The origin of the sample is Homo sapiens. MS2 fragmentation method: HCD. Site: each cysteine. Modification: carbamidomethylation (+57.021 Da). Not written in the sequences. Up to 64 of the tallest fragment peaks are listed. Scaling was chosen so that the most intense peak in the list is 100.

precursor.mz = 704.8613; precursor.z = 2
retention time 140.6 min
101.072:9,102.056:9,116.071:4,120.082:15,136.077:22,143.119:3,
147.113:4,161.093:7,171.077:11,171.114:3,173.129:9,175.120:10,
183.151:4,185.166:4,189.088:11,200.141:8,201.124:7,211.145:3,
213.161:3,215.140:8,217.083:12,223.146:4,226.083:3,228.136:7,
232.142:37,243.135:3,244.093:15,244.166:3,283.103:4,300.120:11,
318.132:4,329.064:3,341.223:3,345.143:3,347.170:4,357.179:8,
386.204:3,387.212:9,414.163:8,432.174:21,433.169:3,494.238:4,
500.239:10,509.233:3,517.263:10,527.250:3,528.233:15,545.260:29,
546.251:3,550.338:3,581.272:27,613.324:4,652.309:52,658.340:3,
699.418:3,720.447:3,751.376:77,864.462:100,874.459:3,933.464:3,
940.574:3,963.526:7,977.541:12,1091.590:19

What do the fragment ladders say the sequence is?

From precursor m/z 704.8613 and charge 2+, the neutral mass comes to 1407.708 Da.

y-ion series, C-terminus onward, starting at 19.018 (water plus a proton):
y1 175.120: +156.102 = R
y2 232.142: +57.022 = G
y3 347.170: +115.028 = D
y4 494.238: +147.068 = F
y5 581.272: +87.034 = S
y6 652.309: +71.037 = A
y7 751.376: +99.067 = V
y8 864.462: +113.086 = L/I
y9 977.541: +113.079 = L/I
y10 1091.590: +114.049 = N
What remains between the final y ion and the whole peptide (MH+)? 317.13 = a gap consistent with M + W

b series read N-terminus first; origin at a proton (1.007):
b2 189.088: +188.081 = a gap consistent with G + M, or S + T
b3 318.132: +129.044 = E
b4 432.174: +114.042 = N
b5 545.260: +113.086 = L/I
b6 658.340: +113.080 = L/I

So far the sequence reads <gap 188.081>ENLLVASFDGR, with masses in place of the unread parts. Read L as L or I.

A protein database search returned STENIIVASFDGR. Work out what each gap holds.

The gap of 188.081 is ST, calculated 188.080.
Calculated mass 1407.699 Da; observed 1407.708 Da.

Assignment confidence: 99%
Assigned peaks: 102.056 Imm-E | 120.082 Imm-F | 143.119 internal-VA-CO | 161.093 a2 | 171.077 b2-H2O | 171.114 internal-VA | 175.120 y1 | 185.166 internal-IV-CO | 189.088 b2 | 200.141 internal-NI-CO | 213.161 internal-IV | 226.083 internal-EN-H2O | 228.136 internal-NI | 232.142 y2 | 244.093 internal-EN | 300.120 b3-H2O | 318.132 b3 | 341.223 internal-NII | 345.143 internal-TEN | 347.170 y3 | 357.179 internal-ENI | 414.163 b4-H2O | 432.174 b4 | 494.238 y4 | 517.263 a5 | 527.250 b5-H2O | 528.233 b5-NH3 | 545.260 b5 | 581.272 y5 | 652.309 y6 | 658.340 b6 | 751.376 y7 | 864.462 y8 | 977.541 y9 | 1091.590 y10